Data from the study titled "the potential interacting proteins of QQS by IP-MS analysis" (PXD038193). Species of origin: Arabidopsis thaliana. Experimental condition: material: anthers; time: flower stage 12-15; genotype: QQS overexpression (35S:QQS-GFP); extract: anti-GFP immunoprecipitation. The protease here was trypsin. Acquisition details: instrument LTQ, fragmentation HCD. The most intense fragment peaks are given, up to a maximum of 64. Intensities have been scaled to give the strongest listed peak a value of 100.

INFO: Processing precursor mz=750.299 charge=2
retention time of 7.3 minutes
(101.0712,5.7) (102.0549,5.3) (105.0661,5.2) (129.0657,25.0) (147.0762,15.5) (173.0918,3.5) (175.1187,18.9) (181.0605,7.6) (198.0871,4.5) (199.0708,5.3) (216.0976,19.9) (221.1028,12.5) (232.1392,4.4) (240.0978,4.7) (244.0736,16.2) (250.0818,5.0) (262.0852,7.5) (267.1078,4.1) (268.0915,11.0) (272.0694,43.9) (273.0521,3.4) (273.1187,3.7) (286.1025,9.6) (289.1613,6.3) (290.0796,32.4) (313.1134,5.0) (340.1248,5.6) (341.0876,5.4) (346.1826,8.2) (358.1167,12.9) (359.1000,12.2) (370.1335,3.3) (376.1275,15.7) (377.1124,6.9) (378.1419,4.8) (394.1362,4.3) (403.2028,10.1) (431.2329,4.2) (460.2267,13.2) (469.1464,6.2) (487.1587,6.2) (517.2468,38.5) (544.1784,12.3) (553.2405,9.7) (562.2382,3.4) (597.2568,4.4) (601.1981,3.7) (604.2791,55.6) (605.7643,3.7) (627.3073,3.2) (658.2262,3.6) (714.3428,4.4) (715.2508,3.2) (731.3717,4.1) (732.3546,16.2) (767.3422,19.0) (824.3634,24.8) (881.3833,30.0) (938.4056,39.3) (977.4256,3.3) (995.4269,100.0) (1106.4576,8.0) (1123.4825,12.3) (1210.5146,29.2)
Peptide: EC[+57.0215]SQGGGGYSGGGGGGR (confident)
Chemical formula: C56H86N22O25S | Calculated monoisotopic mass: 1498.5855 Da | Explained intensity: 76% | Cleavages seen: 15 of 16 | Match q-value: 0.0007 | Observed mass: 1498.583 Da | Residues whose order the peaks leave open: E1-C2
Fragment assignments:
Q immonium: 101.07
a1: 102.05
y1: 175.12
internal SQ-H2O: 198.09
internal SQ: 216.10
y2: 232.14
a2: 262.09
b2-H2O: 272.07
internal SQG: 273.12
y3: 289.16
b2: 290.08
y4: 346.18
internal C[+57.0215]SQ-H2O: 358.12
b3-H2O: 359.10
internal C[+57.0215]SQ: 376.13
b3: 377.11
y5: 403.20
y6: 460.23
b4-H2O: 487.16
y7: 517.25
b5-H2O: 544.18
y14-H2O++: 553.24
b6-H2O: 601.20
y8: 604.28
y15++: 605.76
b7-H2O: 658.23
b8-H2O: 715.25
y9: 767.34
y10: 824.36
y11: 881.38
y12: 938.41
y13-H2O: 977.43
y13: 995.43
y14-NH3: 1106.46
y14: 1123.48
y15: 1210.51